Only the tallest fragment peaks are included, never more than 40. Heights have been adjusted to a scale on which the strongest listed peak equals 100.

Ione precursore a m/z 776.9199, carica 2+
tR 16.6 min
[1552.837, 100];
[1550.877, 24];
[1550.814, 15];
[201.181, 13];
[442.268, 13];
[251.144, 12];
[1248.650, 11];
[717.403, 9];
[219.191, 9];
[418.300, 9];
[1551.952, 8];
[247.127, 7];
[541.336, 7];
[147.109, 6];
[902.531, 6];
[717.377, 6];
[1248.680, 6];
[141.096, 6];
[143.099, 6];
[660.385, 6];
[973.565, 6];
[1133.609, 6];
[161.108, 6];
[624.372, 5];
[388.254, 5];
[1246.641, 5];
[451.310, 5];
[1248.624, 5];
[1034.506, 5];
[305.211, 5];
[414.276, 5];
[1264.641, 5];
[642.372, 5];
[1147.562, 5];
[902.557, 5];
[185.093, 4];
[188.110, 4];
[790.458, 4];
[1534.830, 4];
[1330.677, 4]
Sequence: (itraq8)-TIAMDGTEGVVR, probability 0.90
Calculated mass: 1551.8233 Da; Error: +1.2 ppm; Measured neutral mass: 1551.825 Da; Residues whose order the peaks leave open: A3-D5, G6-R12
Explained peaks: 305.211 (cleaved tag), 717.377 (y7), 1034.506 (y10), 1147.562 (y11), 1552.837 (p)

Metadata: The sample was obtained from Arachis hypogaea. Recorded for this sample: run type: fraction series; material: shell; extract: high-pH reversed-phase peptide fraction; itraq channels: mixed treatment conditions. The proteins underwent trypsin digestion. The mass spectrometer was TripleTOF 5600.